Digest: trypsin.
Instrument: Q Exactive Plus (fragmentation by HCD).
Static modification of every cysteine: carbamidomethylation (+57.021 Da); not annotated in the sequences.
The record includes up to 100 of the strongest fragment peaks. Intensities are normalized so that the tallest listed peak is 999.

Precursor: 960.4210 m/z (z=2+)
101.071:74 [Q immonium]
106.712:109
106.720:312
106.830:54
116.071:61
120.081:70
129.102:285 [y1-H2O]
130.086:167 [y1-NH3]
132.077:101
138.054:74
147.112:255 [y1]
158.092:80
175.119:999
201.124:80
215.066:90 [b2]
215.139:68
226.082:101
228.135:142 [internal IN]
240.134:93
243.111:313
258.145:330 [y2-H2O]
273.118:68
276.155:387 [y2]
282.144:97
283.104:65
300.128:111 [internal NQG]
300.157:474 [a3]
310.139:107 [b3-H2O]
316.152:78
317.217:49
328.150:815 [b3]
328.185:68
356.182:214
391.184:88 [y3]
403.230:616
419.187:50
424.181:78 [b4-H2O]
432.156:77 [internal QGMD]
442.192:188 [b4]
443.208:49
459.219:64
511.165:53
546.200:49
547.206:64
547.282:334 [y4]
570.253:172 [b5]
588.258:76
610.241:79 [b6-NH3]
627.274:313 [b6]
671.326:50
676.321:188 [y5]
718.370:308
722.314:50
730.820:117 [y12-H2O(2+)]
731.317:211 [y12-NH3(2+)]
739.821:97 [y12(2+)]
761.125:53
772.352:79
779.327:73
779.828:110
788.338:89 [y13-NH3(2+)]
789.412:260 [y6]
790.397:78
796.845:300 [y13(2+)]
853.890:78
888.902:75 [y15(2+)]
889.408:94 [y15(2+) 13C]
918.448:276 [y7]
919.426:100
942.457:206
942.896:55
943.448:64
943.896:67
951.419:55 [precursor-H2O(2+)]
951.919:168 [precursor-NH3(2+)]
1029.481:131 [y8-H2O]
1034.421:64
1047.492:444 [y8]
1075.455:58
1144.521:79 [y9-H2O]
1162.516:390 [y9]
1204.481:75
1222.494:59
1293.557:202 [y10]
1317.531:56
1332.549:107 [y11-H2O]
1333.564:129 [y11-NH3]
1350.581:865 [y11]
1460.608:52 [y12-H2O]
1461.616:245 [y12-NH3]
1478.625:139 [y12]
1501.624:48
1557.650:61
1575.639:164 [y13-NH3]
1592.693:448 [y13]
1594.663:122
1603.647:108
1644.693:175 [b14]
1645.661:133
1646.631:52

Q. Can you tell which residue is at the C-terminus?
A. Lysine (K)

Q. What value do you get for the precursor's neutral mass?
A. 1918.827 Da, from (m/z − 1.00728) × 2.

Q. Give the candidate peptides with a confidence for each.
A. [Formyl]-DAINQGMDEELERDEK
Est. probability: 0.90

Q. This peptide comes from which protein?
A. Pyruvate dehydrogenase E1 component subunit beta, mitochondrial (PDHB, P11177), residues 37 to 52.